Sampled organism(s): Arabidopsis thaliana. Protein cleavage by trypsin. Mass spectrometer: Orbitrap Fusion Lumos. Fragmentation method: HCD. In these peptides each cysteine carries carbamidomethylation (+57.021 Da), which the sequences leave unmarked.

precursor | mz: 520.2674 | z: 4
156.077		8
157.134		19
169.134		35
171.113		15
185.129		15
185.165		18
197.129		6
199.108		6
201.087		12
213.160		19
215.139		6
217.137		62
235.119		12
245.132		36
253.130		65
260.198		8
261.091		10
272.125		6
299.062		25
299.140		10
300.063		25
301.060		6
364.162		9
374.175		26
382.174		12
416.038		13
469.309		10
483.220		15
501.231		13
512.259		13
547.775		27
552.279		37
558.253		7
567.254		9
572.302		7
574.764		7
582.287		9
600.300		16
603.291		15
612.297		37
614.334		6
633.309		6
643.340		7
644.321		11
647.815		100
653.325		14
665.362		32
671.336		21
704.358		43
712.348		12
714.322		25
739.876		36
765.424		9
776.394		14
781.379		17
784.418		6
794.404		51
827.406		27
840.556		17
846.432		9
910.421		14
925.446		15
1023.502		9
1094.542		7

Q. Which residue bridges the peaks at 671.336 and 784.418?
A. The residue matching the gap of 113.082 is leucine or isoleucine (L/I), residue mass 113.084.

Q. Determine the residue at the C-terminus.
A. K, lysine.

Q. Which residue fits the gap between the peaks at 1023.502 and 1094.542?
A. With a residue mass of 71.037, alanine (A) matches the gap of 71.040.

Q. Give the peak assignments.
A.
- b2, 171.11
- y2, 260.20
- int. AEA, 272.13
- b6-H2O, 483.22
- b6, 501.23
- y8++, 512.26
- y9++, 547.78
- a7, 572.30
- b7-H2O, 582.29
- b7, 600.30
- y10-H2O++, 603.29
- y10++, 612.30
- a8, 643.34
- y5, 644.32
- y11++, 647.82
- b8-H2O, 653.33
- b8, 671.34
- y12++, 704.36
- y13++, 739.88
- y6, 781.38
- b9, 784.42
- y16++, 846.43
- y7, 910.42
- y8, 1023.50
- y9, 1094.54

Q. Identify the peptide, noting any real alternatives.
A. IGSEGGVALAEALEHCSHLK (90%)